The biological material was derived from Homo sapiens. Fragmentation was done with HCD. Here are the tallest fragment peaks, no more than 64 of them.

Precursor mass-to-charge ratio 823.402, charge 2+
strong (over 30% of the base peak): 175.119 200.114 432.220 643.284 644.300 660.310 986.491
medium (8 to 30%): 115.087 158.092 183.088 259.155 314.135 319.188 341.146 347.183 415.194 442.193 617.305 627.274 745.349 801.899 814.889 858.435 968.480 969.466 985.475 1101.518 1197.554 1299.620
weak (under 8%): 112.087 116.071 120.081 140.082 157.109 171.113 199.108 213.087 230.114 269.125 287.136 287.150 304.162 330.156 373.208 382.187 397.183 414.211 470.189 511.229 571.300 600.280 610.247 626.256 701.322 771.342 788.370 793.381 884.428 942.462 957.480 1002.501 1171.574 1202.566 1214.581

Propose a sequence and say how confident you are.
[Carbamyl]-RFPTDQLTPDQER
Estimated probability: 0.99

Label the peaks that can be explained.
175.12: y1 +R | 304.16: y2 +E | 432.22: y3 +Q | 644.30: y5 +PD | 745.35: y6 +T | 858.44: y7 +L | 986.49: y8 +Q | 1101.52: y9 +D | 1202.57: y10 +T | 1299.62: y11 +P | 200.11: b1 +[Carbamyl]-R | 347.18: b2 +F | 660.31: b5 +PTD | 788.37: b6 +Q | 1002.50: b8 +LT | 1214.58: b10 +PD | 157.11: y1-H2O | 158.09: y1-NH3 | 287.14: y2-NH3 | 414.21: y3-H2O | 415.19: y3-NH3 | 627.27: y5-NH3 | 968.48: y8-H2O | 969.47: y8-NH3 | 330.16: b2-NH3 | 643.28: b5-NH3 | 771.34: b6-NH3 | 884.43: b7-NH3 | 985.48: b8-NH3 | 1197.55: b10-NH3 | 319.19: a2 | 814.89: parent-NH3++ | 171.11: internal PT-CO | 199.11: internal PT | 213.09: internal PD | 314.14: internal PTD | 341.15: internal PDQ | 442.19: internal PTDQ | 470.19: internal PDQE | 112.09: immonium R-NH3 | 120.08: immonium F

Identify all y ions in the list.
y1, y2, y3, y5, y6, y7, y8, y9, y10 and y11.